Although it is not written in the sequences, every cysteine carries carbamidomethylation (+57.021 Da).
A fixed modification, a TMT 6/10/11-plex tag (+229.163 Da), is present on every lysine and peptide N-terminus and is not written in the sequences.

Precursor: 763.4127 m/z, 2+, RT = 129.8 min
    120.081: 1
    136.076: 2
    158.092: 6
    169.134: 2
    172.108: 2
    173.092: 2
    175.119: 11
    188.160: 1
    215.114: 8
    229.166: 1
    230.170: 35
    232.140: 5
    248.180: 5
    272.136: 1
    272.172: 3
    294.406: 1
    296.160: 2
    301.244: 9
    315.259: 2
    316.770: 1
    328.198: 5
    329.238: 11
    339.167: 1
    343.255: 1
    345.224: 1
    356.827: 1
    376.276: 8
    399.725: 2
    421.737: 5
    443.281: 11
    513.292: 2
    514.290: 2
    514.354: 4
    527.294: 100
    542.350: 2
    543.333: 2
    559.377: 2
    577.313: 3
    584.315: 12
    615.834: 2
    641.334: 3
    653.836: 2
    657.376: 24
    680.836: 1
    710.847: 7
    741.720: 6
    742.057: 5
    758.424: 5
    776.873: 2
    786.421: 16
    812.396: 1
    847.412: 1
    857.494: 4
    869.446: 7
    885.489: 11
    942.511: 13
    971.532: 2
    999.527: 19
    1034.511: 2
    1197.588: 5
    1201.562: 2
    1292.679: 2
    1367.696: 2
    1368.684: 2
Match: VNVDEVGGE[-18.0106]ALGR [85%]
Modified residues: dehydration on E9
Calculated monoisotopic mass: 1524.8099 Da
Error: +0.6 ppm
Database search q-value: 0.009
Source protein: Hemoglobin subunit beta (HBB, P68871)
Residues: 19-31
Assignments:
    120.081: 1 <?>
    136.076: 2 <?>
    158.092: 6 <y1-NH3>
    169.134: 2 <?>
    172.108: 2 <?>
    173.092: 2 <?>
    175.119: 11 <y1>
    188.160: 1 <?>
    215.114: 8 <y2-NH3>
    229.166: 1 <?>
    230.170: 35 <cleaved tag>
    232.140: 5 <y2>
    248.180: 5 <?>
    272.136: 1 <?>
    272.172: 3 <?>
    294.406: 1 <?>
    296.160: 2 <internal E[-18.0106]AL>
    301.244: 9 <a1>
    315.259: 2 <?>
    316.770: 1 <?>
    328.198: 5 <y3-NH3>
    329.238: 11 <b1>
    339.167: 1 <?>
    343.255: 1 <?>
    345.224: 1 <y3>
    356.827: 1 <?>
    376.276: 8 <?>
    399.725: 2 <?>
    421.737: 5 <?>
    443.281: 11 <b2>
    513.292: 2 <?>
    514.290: 2 <?>
    514.354: 4 <a3>
    527.294: 100 <y5>
    542.350: 2 <b3>
    543.333: 2 <?>
    559.377: 2 <?>
    577.313: 3 <?>
    584.315: 12 <y6>
    615.834: 2 <?>
    641.334: 3 <y7>
    653.836: 2 <?>
    657.376: 24 <b4>
    680.836: 1 <?>
    710.847: 7 <?>
    741.720: 6 <?>
    742.057: 5 <?>
    758.424: 5 <a5>
    776.873: 2 <?>
    786.421: 16 <b5>
    812.396: 1 <?>
    847.412: 1 <?>
    857.494: 4 <a6>
    869.446: 7 <y9>
    885.489: 11 <b6>
    942.511: 13 <b7>
    971.532: 2 <a8>
    999.527: 19 <b8>
    1034.511: 2 <?>
    1197.588: 5 <y12>
    1201.562: 2 <?>
    1292.679: 2 <?>
    1367.696: 2 <?>
    1368.684: 2 <?>

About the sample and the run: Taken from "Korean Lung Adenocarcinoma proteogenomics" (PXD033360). Taxonomy: Homo sapiens. Recorded for this sample: material: lung tissue; clinical group: never-smoker lung adenocarcinoma without EGFR or ALK alteration; extract: tryptic peptides, high-pH reversed-phase fraction, global proteome; fraction: 8. Digestion protease: trypsin. Fragmentation by HCD; spectra measured on Q Exactive.